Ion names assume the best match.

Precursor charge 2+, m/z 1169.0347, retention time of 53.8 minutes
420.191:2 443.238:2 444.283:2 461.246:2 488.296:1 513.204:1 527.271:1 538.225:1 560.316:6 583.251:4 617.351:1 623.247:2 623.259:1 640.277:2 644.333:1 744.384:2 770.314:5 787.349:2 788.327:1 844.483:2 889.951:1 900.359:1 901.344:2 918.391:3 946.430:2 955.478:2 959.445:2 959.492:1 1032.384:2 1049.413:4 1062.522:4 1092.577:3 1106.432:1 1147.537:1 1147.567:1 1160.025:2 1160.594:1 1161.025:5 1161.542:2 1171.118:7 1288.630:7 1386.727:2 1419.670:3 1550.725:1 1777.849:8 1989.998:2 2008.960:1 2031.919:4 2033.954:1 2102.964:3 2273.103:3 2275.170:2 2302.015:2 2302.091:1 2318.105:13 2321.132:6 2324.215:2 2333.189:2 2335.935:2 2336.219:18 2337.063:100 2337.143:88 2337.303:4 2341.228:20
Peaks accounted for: y5 617.351; y7 +NL 844.483; y8 +D 959.492; y12 1288.630; y13 +M 1419.670; y14 +M 1550.725; y17^2 +YGF 959.445; y18 +N 2031.919; y19 +A 2102.964; b4 420.191; b5 +Y 583.251; b6 +G 640.277; b7 +F 787.349; b8 +M 918.391; b9 +M 1049.413; b10 +G 1106.432; b6-NH3 623.247; b7-NH3 770.314; b8-H2O 900.359; b8-NH3 901.344; b9-NH3 1032.384; p-H2O^2 1160.025; p 2337.063
Putative IDs:
- AYANYGFMMGGTNDNLEEVLK, strong
Elemental formula: C102H153N25O34S2
Error: +4.1 ppm
Explained intensity: 41%
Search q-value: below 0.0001
Order taken from the database: A1-Y2, G11-N13, N15-L16, E17-K21

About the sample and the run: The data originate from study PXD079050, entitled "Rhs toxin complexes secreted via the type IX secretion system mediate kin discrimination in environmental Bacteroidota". The origin of the sample is Chryseobacterium nematophagum. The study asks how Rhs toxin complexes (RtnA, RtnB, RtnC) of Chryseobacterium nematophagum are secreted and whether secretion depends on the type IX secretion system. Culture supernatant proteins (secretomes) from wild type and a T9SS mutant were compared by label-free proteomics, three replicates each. Conditions of this sample: material: culture supernatant (secreted proteins); time: overnight culture; extract: TCA precipitation. The peptides come from proteins digested with trypsin. The experiment used timsTOF HT as its mass spectrometer.